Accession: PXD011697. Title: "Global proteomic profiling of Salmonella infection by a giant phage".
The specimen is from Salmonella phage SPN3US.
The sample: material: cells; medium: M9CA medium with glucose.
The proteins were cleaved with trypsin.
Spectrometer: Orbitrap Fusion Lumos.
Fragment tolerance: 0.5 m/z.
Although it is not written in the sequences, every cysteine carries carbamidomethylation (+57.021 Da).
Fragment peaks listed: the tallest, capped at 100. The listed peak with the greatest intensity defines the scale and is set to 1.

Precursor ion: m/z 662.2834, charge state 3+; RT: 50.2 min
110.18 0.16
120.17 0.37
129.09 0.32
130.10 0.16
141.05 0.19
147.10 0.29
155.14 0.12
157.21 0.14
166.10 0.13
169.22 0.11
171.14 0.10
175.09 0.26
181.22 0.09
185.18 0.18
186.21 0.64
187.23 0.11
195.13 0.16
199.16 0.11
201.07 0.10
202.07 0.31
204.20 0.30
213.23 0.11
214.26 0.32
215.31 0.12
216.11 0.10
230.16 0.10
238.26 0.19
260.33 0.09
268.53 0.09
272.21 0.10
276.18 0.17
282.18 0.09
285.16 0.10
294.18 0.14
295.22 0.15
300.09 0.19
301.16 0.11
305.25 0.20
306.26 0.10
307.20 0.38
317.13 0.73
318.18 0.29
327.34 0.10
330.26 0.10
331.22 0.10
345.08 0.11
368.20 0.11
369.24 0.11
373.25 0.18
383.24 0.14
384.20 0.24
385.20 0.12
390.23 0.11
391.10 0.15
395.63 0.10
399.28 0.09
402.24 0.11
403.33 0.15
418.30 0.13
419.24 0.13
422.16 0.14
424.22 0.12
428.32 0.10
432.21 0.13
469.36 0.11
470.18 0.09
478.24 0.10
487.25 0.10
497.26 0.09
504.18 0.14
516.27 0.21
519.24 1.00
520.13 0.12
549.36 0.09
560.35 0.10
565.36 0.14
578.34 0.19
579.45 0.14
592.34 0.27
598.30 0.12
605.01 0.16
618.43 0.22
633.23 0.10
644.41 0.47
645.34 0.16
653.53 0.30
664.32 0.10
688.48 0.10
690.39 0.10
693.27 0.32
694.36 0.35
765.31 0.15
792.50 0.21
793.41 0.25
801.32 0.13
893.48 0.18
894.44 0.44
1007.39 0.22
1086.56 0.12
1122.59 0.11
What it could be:
#1 NVAGM[Oxidation]DNANSTEFVPDCK - firm
PTMs: oxidation on M5; Calculated monoisotopic mass: 1983.8302 Da; Mass error: -0.9 ppm; Intensity explained: 25%; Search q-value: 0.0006
Annotation: imm(F) = 120.17; y1-H2O = 129.09; y1 = 147.10; a2 = 186.21; b2 = 214.26; b3 = 285.16; y2 = 307.20; y3 = 422.16; y4 = 519.24; y4+i = 520.13; y5 = 618.43; y6 = 765.31; y7 = 894.44